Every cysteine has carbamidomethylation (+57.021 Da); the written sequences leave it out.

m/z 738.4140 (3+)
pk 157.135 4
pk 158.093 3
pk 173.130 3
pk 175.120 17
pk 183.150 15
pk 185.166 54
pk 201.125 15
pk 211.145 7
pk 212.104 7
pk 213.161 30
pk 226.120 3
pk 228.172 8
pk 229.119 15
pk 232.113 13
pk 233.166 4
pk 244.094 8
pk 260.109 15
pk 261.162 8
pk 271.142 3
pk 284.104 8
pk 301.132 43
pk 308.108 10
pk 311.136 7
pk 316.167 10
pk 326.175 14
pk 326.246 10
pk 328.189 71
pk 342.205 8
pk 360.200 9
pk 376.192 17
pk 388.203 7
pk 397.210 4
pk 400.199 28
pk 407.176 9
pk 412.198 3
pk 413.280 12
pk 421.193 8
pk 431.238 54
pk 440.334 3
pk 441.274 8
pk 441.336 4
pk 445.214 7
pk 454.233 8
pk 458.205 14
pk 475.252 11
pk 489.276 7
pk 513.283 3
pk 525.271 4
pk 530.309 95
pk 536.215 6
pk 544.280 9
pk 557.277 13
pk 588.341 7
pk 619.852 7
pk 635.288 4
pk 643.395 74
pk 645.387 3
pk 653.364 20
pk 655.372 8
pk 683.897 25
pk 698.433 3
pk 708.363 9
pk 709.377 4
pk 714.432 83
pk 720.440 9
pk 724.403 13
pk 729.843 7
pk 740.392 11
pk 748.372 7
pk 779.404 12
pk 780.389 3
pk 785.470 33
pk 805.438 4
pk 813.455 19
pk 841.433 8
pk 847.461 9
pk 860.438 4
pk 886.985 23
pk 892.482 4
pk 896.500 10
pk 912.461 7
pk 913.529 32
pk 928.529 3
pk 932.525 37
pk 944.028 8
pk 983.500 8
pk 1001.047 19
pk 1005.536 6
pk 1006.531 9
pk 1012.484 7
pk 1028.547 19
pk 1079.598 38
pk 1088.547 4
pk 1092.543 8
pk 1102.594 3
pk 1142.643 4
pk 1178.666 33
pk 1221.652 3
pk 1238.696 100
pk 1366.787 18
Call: VLDLFCVKPIDQAAIVANAR
Confidence in the match: 0.99
Formula: C99H165N27O28S
Precursor error: +7.4 ppm
Stretches of unproven order: V1-L2, P9-I10, N18-A19
Fragment assignments: 158.093 -> y1-NH3, 175.120 -> y1, 183.150 -> internal PI-CO, 185.166 -> a2, 201.125 -> internal LD-CO, 211.145 -> internal PI, 213.161 -> b2, 228.172 -> internal VK, 229.119 -> internal LD, 232.113 -> internal CV-CO, 233.166 -> internal LF-CO, 244.094 -> internal DQ, 260.109 -> internal CV, 261.162 -> internal LF, 271.142 -> internal QAA, 308.108 -> internal FC, 326.175 -> internal PID, 328.189 -> b3, 342.205 -> internal LDL, 360.200 -> y3, 376.192 -> internal DLF, 388.203 -> internal CVK, 407.176 -> internal FCV, 413.280 -> a4, 421.193 -> internal LFC, 431.238 -> y4, 441.274 -> b4, 454.233 -> internal PIDQ, 489.276 -> internal LDLF, 513.283 -> y5-NH3, 525.271 -> internal PIDQA, 530.309 -> y5, 588.341 -> b5, 619.852 -> y12^2+, 643.395 -> y6, 683.897 -> y13^2+, 714.432 -> y7, 748.372 -> b6, 785.470 -> y8, 813.455 -> y15^2+, 886.985 -> y16^2+, 896.500 -> y9-NH3, 913.529 -> y9, 1001.047 -> y18^2+, 1028.547 -> y10, 1238.696 -> y12, 1366.787 -> y13

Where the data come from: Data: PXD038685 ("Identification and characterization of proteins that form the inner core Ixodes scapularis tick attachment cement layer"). Species in the dataset: Ixodes scapularis and Oryctolagus cuniculus. Proteins were subjected to digestion with trypsin. The measurements were made on Q Exactive HF.